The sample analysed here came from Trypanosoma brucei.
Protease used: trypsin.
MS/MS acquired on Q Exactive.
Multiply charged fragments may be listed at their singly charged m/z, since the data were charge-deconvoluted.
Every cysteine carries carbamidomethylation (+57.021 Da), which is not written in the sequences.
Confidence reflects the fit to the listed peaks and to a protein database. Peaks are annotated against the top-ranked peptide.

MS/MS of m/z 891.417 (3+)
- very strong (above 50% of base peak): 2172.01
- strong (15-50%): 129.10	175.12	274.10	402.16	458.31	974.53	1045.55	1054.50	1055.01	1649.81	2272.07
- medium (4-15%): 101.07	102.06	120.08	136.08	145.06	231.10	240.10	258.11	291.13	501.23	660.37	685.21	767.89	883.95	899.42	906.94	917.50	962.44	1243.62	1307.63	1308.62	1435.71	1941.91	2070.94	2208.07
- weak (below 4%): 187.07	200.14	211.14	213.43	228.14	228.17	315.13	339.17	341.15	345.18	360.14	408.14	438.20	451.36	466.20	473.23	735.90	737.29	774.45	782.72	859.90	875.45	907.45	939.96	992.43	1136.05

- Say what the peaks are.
  101.07: Imm-Q
102.06: Imm-E
136.08: Imm-Y
145.06: b2
175.12: y1
187.07: int GE
200.14: int QV-CO
228.14: int QV
228.17: int VK
231.10: int TE
240.10: int EQ-H2O
258.11: int EQ
274.10: b3
315.13: int GEQ
345.18: int GSLS
360.14: int TEE
402.16: b4
458.31: y4
473.23: a5
501.23: b5
660.37: y6
767.89: y15^2+
906.94: y17^2+
917.50: y9
974.53: y10
1045.55: y11
1136.05: y21^2+
1243.62: y13-CH4SO
1307.63: y13
1435.71: y14
1649.81: y16
1941.91: y18
2070.94: y19
2172.01: y20

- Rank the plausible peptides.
  SGEQVTEEYDVKDM(ox)AGGSLSDVAIR - 99%

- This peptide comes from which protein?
  Golgi/lysosome glycoprotein 1 (Tb08.26N11.310, Q581Z5), residues 102 to 126.

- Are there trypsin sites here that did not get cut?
  Yes, 1; the enzyme did not cut after K12.

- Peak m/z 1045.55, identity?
  m/z 1045.55 is identified as y11, representing the last 11 residues (AGGSLSDVAIR), charge 1+.

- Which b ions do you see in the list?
  b2, b3, b4 and b5.